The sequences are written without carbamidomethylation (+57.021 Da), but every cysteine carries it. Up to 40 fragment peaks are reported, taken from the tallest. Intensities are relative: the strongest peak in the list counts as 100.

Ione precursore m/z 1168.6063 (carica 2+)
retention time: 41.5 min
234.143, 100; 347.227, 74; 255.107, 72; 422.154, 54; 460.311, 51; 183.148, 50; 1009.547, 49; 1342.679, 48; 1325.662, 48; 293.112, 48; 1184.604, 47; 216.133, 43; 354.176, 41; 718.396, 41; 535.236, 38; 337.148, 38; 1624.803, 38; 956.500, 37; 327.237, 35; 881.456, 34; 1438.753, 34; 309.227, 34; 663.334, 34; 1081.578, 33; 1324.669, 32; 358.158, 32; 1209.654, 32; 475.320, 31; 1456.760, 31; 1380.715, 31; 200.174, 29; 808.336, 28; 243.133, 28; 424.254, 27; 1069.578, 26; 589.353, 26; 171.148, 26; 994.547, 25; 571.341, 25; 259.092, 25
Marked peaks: 234.143 = y2+, 347.227 = y3+, 422.154 = YEE internal, 460.311 = y4+, 1342.679 = b13+, 1325.662 = b13-NH3+, 293.112 = YE internal, 1184.604 = b11+, 216.133 = y2-H2O+, 718.396 = y6+, 535.236 = LYEE internal, 1624.803 = y14+, 956.500 = b9+, 327.237 = b3+, 881.456 = y7+, 309.227 = b3-H2O+, 663.334 = b13-NH3++, 1081.578 = y9+, 1324.669 = b13-H2O+, 358.158 = IED internal, 1380.715 = y12+, 200.174 = a2+, 243.133 = IE internal, 424.254 = b4-NH3+, 1069.578 = b10+, 589.353 = y5+, 994.547 = y8+, 571.341 = y5-H2O+, 259.092 = EE internal
Candidate: KVVNGTIEDLDASLYEEILSK - very strong
PTMs: none; Formula: C103H170N24O37; Precursor mass error: -7.6 ppm; Intensity explained: 73%; Bonds covered: 13 of 20; Source protein: DUF2480 family protein (Fjoh_1174, A5FKR5); Stretches of unproven order: K1-V3, N4-I7, E8-D9, S20-K21

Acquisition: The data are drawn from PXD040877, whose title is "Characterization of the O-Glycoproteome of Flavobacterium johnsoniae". This one is from Flavobacterium johnsoniae UW101. Sample conditions: strain: UW101; material: soluble fraction; extract: SDS-PAGE gel bands, trypsin digest. Peptides were produced with trypsin as the protease. What were the spectra measured on? Orbitrap Fusion Lumos.